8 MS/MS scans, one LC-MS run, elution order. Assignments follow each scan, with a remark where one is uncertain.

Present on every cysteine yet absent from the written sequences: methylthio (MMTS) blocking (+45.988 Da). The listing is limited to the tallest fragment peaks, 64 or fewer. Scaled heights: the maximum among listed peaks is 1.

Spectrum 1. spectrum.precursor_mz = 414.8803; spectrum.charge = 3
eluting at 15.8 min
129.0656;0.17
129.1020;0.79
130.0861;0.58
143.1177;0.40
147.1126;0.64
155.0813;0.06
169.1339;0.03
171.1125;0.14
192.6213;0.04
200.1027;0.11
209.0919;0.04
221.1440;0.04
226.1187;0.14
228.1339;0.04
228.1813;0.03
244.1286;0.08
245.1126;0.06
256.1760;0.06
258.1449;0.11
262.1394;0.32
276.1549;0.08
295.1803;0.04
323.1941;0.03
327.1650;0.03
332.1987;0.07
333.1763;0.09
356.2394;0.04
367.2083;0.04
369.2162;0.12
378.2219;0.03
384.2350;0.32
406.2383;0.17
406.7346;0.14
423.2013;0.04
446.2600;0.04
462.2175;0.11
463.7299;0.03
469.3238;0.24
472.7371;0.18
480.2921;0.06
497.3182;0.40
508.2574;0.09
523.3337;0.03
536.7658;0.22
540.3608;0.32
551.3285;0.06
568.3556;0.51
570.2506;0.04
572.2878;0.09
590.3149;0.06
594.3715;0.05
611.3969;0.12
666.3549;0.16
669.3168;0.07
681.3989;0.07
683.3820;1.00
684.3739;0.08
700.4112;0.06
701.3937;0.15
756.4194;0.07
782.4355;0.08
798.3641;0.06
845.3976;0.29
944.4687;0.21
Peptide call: VAGAVN[-17.0265]GTKGEEK
Certainty: moderate, 70%
Labelled peaks: y1-H2O 129.1020; y1 147.1126; y1-NH3 130.0861; a2 143.1177; y8 845.3976; y11++ 536.7658; y9 944.4687; y9++ 472.7371; b2 171.1125; y2-H2O 258.1449; internal AGA 200.1027; y4 462.2175; y12++ 572.2878; y10++ 508.2574; y2 276.1549; y5 590.3149; b3 228.1339; y8++ 423.2013; y9-H2O++ 463.7299

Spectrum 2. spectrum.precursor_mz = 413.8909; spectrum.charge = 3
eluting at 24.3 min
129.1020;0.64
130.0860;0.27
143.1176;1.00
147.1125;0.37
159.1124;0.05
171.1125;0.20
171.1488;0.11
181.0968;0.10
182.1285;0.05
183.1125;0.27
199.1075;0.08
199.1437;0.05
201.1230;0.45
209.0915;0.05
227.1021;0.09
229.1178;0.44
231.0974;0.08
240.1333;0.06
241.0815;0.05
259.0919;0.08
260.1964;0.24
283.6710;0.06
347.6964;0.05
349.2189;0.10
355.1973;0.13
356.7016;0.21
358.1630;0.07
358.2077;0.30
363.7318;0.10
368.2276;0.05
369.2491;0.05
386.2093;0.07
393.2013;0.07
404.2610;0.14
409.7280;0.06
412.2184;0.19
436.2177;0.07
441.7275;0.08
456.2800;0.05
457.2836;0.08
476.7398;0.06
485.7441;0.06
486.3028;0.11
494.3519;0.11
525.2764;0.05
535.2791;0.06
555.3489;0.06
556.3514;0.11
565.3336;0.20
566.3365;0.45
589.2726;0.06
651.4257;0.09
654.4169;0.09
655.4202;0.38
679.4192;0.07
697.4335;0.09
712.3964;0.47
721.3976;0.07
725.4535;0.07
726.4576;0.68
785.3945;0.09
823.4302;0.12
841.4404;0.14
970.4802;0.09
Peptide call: AVVEEPEKPNK
Certainty: very high, 99%
Labelled peaks: a2 143.1176; y1-H2O 129.1020; y6 712.3964; y1 147.1125; y3 358.2077; y1-NH3 130.0860; y6++ 356.7016; b2 171.1125; y7-H2O++ 412.2184; y7 841.4404; internal PEK 355.1973; y7-H2O 823.4302; y4 486.3028; y8 970.4802; b8++ 441.7275; internal VEE 358.1630; y8-H2O++ 476.7398; y9++ 535.2791; y8++ 485.7441; y6-H2O++ 347.6964

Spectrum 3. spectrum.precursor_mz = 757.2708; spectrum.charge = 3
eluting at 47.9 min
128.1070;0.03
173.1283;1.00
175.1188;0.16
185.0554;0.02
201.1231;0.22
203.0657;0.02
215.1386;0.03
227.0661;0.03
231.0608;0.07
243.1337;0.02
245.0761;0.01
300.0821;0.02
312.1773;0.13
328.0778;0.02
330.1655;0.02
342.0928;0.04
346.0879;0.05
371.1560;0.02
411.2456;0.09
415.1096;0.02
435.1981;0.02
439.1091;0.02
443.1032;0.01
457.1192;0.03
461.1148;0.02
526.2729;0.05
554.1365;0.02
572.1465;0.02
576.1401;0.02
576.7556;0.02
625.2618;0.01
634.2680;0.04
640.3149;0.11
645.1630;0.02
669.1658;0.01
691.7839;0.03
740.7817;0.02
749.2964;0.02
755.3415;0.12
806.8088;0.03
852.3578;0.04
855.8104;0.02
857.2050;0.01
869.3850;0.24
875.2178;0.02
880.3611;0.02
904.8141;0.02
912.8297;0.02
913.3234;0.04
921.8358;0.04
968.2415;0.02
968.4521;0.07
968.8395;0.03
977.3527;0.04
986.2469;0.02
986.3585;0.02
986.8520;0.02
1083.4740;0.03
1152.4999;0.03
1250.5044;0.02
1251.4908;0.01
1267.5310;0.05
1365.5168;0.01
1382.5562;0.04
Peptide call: SLEDDDDDDS[+79.9663]DVNDNDVHR
Certainty: very high, 99%
Labelled peaks: a2 173.1283; y7 869.3850; b2 201.1231; y1 175.1188; y2 312.1773; y6 755.3415; y5 640.3149; y3 411.2456; y8 968.4521; internal DD 231.0608; y4 526.2729; internal DDD 346.0879; y11-H3PO4 1267.5310; y11-H3PO4++ 634.2680; y7-NH3 852.3578; y16-H3PO4++ 921.8358; y12-H3PO4 1382.5562; y10-H3PO4 1152.4999; internal ED-H2O 227.0661; y12-H3PO4++ 691.7839; y9 1083.4740; y14-H3PO4++ 806.8088; internal LE-CO 215.1386; y17-H3PO4++ isotope 986.8520; y7++ 435.1981; y10-H3PO4++ 576.7556; b3 330.1655; y13-H3PO4++ 749.2964; internal DD-CO 203.0657; internal DDDD 461.1148; y17-H3PO4++ 986.3585; internal LE 243.1337; internal ED 245.0761; y11 1365.5168

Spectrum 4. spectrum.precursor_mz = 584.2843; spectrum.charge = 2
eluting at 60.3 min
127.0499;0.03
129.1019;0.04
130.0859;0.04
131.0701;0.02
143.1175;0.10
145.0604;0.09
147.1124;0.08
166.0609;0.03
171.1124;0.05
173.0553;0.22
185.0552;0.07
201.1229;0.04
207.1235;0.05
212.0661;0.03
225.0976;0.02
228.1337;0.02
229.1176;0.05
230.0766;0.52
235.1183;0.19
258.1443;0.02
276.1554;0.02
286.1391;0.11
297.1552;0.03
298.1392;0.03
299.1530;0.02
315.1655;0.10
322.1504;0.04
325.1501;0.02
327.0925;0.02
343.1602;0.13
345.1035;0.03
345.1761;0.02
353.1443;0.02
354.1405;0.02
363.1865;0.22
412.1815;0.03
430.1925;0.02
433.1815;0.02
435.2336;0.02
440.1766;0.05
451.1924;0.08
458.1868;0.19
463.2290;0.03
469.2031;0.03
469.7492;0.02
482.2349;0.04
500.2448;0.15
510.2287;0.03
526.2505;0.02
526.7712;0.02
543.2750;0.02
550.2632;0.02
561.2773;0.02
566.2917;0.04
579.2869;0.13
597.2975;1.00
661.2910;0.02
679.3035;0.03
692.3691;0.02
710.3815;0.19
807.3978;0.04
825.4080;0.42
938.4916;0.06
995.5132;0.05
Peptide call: DGGLDIPHSEK
Certainty: very high, 99%
Labelled peaks: y5 597.2975; b3 230.0766; y7 825.4080; b2 173.0553; y3 363.1865; y6 710.3815; b5 458.1868; internal PH 235.1183; y4 500.2448; y5-H2O 579.2869; b4 343.1602; internal GLD 286.1391; a4 315.1655; internal GL-CO 143.1175; a2 145.0604; y1 147.1124; internal PHSE 451.1924; y8 938.4916; internal LD 229.1176; y9 995.5132; b5-H2O 440.1766; internal GL 171.1124; internal PH-CO 207.1235; y7-H2O 807.3978; internal LD-CO 201.1229; internal PHS 322.1504; y1-NH3 130.0859; y1-H2O 129.1019; y4-H2O 482.2349; internal DIPH 463.2290; b3-H2O 212.0661; internal HS 225.0976; y6-H2O 692.3691; y8++ 469.7492; y3-H2O 345.1761; y2-H2O 258.1443; a5 430.1925; b4-H2O 325.1501; internal GGL 228.1337; y2 276.1554; internal HSE 354.1405; y10++ 526.7712; internal IPHS 435.2336; y5++ 299.1530

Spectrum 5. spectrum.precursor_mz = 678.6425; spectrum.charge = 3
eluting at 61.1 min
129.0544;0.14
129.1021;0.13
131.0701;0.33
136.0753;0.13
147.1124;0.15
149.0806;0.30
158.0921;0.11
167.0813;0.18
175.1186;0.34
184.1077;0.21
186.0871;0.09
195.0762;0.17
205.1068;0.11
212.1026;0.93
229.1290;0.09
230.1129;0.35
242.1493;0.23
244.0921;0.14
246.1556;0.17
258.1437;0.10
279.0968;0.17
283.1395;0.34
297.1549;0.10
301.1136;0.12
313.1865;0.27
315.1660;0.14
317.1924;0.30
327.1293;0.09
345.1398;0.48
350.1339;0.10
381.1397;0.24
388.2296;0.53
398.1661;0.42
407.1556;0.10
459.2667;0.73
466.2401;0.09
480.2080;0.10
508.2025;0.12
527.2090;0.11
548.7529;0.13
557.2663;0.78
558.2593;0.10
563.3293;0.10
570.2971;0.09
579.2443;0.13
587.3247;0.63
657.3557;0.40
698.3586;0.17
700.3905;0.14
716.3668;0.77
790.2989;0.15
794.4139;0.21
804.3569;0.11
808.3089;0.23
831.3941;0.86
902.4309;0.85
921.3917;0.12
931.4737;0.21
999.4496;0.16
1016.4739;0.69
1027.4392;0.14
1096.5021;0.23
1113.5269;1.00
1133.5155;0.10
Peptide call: TQDYAGN[+0.9840]GLPNADEQAAAAR
Certainty: high, 90%
Labelled peaks: y11 1113.5269; b2-H2O 212.1026; y8 831.3941; y9 902.4309; y11++ 557.2663; y7 716.3668; y5 459.2667; y10 1016.4739; y6 587.3247; y4 388.2296; b3 345.1398; internal PNAD 398.1661; b2 230.1129; y1 175.1186; internal PNA 283.1395; y3 317.1924; y11-NH3 1096.5021; b8 808.3089; y2 246.1556; internal DY 279.0968; y7-H2O 698.3586; y10-NH3 999.4496; b8-H2O 790.2989; internal QD 244.0921; y11-NH3++ 548.7529; b5 579.2443; immonium Y 136.0753; b4 508.2025; internal NAD 301.1136; b9 921.3917; internal PNADE 527.2090; y1-NH3 158.0921; internal QDY 407.1556; internal DYA 350.1339; a4 480.2080; internal NA 186.0871; y2-NH3 229.1290; y6-NH3 570.2971; b3-H2O 327.1293

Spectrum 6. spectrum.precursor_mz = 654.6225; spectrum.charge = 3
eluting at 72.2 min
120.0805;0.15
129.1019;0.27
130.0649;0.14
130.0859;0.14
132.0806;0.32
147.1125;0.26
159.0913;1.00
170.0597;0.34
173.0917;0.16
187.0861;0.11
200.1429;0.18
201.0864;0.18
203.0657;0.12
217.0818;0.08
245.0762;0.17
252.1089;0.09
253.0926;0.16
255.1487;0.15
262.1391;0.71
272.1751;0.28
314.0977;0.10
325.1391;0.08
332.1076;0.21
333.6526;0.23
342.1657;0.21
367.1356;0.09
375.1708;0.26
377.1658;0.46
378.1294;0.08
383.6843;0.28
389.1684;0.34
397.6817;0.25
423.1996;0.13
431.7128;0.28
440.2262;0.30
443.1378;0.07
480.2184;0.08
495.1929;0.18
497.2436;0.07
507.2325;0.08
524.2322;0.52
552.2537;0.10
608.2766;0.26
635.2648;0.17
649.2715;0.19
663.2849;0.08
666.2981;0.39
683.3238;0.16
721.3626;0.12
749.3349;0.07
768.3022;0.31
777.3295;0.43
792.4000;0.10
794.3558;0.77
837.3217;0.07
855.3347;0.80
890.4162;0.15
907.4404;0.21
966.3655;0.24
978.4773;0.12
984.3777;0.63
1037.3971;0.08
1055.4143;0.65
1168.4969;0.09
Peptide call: WLDHNQLAESDEFDDK
Certainty: very high, 99%
Labelled peaks: immonium W 159.0913; y7 855.3347; b6 794.3558; y2 262.1391; y9 1055.4143; y8 984.3777; y4 524.2322; y3 377.1658; b6-NH3 777.3295; b5 666.2981; b6-NH3++ 389.1684; y6 768.3022; a2 272.1751; y1-H2O 129.1019; y1 147.1125; b6++ 397.6817; y8-H2O 966.3655; b5++ 333.6526; internal ESD 332.1076; b7 907.4404; b5-NH3 649.2715; internal DHNQ 495.1929; internal AE 201.0864; y5-H2O 635.2648; internal DE 245.0762; internal DH 253.0926; internal AE-CO 173.0917; immonium F 120.0805; b7-NH3 890.4162; y1-NH3 130.0859; b8 978.4773; internal SD 203.0657; internal ESD-H2O 314.0977; b4 552.2537; y10 1168.4969; internal HN 252.1089; internal DHN 367.1356; internal FDD 378.1294; internal LDHN 480.2184; b5-NH3++ 325.1391; internal ES 217.0818; y9-H2O 1037.3971; y7-H2O 837.3217

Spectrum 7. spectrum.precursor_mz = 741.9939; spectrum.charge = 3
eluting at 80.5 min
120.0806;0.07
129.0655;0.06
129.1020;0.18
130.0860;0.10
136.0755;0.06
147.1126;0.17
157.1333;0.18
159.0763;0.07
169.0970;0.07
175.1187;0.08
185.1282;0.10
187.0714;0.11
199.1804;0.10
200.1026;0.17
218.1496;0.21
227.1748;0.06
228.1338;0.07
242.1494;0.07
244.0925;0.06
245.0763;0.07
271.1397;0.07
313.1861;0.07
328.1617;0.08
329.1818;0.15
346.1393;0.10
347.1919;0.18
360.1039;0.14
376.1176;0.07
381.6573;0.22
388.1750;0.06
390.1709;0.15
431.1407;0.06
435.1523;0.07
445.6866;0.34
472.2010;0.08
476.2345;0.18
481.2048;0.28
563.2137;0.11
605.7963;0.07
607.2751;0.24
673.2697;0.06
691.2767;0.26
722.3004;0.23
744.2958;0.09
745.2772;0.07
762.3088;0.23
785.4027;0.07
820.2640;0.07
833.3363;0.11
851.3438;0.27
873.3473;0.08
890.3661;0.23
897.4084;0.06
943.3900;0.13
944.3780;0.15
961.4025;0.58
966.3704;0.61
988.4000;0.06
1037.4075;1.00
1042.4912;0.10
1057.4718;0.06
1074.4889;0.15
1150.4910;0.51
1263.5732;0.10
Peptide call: ADTM[+15.9949]QQAQALLADEDMEEAK
Certainty: very high, 99%
Labelled peaks: y9 1037.4075; y8 966.3704; b9 961.4025; y10 1150.4910; y7 851.3438; b6 691.2767; y5 607.2751; y6 722.3004; b7 762.3088; b8 890.3661; y2 218.1496; y3 347.1919; y4 476.2345; internal AL-CO 157.1333; y1-H2O 129.1020; y1 147.1126; internal QA 200.1026; b9-NH3 944.3780; y3-H2O 329.1818; b10 1074.4889; internal DED 360.1039; b9-H2O 943.3900; b2 187.0714; b5 563.2137; y7-H2O 833.3363; internal AL 185.1282; y1-NH3 130.0860; internal LL-CO 199.1804; y11 1263.5732; b7-H2O 744.2958; b8-NH3 873.3473; internal QQA 328.1617; internal DE 245.0763; internal EDM 376.1176; internal AQA 271.1397; a2 159.0763; b7-NH3 745.2772; b4 435.1523; internal QAL 313.1861; internal LL 227.1748; internal ADED 431.1407; b9-CH4SO 897.4084

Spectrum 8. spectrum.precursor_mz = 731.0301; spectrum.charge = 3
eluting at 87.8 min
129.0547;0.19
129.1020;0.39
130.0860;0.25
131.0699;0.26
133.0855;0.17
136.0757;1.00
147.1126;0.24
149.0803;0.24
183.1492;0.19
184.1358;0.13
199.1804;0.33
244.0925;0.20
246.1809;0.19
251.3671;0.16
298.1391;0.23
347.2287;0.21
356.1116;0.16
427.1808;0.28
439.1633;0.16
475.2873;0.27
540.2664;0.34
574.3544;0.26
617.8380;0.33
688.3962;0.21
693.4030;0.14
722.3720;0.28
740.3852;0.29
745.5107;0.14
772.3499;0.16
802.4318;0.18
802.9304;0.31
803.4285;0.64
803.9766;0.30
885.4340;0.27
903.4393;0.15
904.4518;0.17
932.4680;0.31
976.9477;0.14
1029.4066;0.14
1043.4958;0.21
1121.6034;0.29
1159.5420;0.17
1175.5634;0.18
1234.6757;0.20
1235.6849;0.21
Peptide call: LPEAELSYLDQEN[+0.9840]NVQTVK
Certainty: high, 85%
Lower-ranked matches: LPEAELSYLDQENN[+0.9840]VQTVK, very low, 10%
Labelled peaks, assuming the first: immonium Y 136.0757; y7 803.4285; y1-H2O 129.1020; b5 540.2664; y8 932.4680; b7 740.3852; b7-H2O 722.3720; internal PEAE 427.1808; y4 475.2873; b8-H2O 885.4340; y5 574.3544; y1-NH3 130.0860; y1 147.1126; internal PEA 298.1391; y6 688.3962; y3 347.2287; y9-NH3 1043.4958; internal DQ 244.0925; a2 183.1492; y2 246.1809; y10 1175.5634; b8 903.4393

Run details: Organism of origin: Marchantia polymorpha. Protease used: trypsin. Mass spectrometer: Orbitrap Exploris 480. Fragmentation method: HCD.